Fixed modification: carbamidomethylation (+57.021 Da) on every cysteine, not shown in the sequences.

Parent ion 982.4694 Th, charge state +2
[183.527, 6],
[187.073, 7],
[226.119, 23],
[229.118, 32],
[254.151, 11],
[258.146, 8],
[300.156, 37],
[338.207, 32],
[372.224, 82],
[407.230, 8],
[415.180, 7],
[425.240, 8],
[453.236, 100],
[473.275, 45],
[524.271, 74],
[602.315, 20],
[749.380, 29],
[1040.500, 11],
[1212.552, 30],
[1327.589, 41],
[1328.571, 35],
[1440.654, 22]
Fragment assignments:
- 372.22: y3
- 473.28: y4
- 602.32: y5
- 749.38: y6
- 1040.50: y8
- 1212.55: y10
- 1327.59: y11
- 1440.65: y12
- 338.21: b3
- 453.24: b4
- 524.27: b5
- 258.15: y2-NH3
- 425.24: a4
- 187.07: int. DA
- 226.12: int. PQ
- 229.12: int. LD
- 300.16: int. LDA
- 415.18: int. DALD
Candidate sequences: {"[-17.0265]-QILDALDGDYQFETPQK": 0.99}
Chemical formula: C88H130N20O31
Monoisotopic mass: 1962.9211 Da
Error: +1.6 ppm
Share of listed intensity explained: 91%
Backbone bonds with an ion: 10 of 16
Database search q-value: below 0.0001
Protein match: Trigger factor (tig, Q57DK9)
Protein positions: 295-311
Organism: Brucella abortus
Precursor neutral mass: 1962.924 Da
Order not fixed by the main ion series: Q1-L3, G8-D9, Y10-Q11, P15-K17

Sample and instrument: Sample from Brucella abortus. The sample: strain: 104-M; material: cells. The protease here was trypsin. What were the spectra measured on? Q Exactive.